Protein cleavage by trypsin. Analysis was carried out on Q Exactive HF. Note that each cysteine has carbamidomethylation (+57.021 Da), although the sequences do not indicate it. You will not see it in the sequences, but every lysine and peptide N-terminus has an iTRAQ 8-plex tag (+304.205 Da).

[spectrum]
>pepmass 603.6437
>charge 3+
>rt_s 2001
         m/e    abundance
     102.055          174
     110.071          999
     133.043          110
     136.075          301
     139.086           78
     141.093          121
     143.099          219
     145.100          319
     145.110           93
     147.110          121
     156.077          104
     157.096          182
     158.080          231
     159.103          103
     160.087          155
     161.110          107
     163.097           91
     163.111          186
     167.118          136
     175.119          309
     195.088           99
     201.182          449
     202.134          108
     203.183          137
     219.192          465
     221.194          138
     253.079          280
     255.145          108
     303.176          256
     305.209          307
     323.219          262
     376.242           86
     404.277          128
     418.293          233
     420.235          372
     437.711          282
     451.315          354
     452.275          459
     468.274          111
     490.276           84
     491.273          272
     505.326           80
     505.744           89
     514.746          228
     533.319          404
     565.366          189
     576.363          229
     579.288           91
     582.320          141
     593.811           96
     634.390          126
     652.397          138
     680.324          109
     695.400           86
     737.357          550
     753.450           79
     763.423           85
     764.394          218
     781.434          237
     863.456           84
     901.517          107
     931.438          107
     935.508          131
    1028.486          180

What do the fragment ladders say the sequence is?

The precursor at m/z 603.6437 with charge 3+ has a neutral mass of 1807.909 Da.

Series: y; read from: C-terminus; start: water plus a proton (19.018):
y1 175.119: +156.101 = R
y2 303.176: +128.057 = Q
y4 579.288: +276.112 = a mass that would fit E + F
y5 680.324: +101.036 = T
y6 737.357: +57.033 = G
y8 931.438: +194.081 = a mass that would fit G + H
y9 1028.486: +97.048 = P
Step from the last y ion to MH+: 780.43 = an unread stretch

Reading the b ions from the N-terminus, with a proton (1.007) as the start:
b1 452.275: +451.268 = F with the terminal +304.21
b2 565.366: +113.091 = L/I
b3 652.397: +87.031 = S
b4 781.434: +129.037 = E
b6 935.508: +154.074 = a mass that would fit G + P

b 935.508 plus y 931.438 differs from the neutral mass plus two protons by 57.02 = G
b 935.508 plus y 737.357 differs from the neutral mass plus two protons by 137.06 = H

Together the steps give FLSEPGHGT(276.112 Da)QR, with each open stretch written as its mass. L is written for L/I.

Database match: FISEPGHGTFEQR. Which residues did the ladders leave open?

- FE: calculated 276.111, observed 276.112
The peptide's calculated mass is 1807.916 Da.

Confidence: very high, 99%
Fragment ions: immonium H (110.071), y6 (737.357), b1 (452.275), y1 (175.119), cleaved tag (305.209), y7^2 (437.711), y2 (303.176), b4 (781.434), y9^2 (514.746), b2 (565.366), y9 (1028.486), immonium E (102.055), b3 (652.397), b6 (935.508), b3-H2O (634.390), y5 (680.324), y8 (931.438), y4 (579.288), y9-H2O^2 (505.744), b4-H2O (763.423)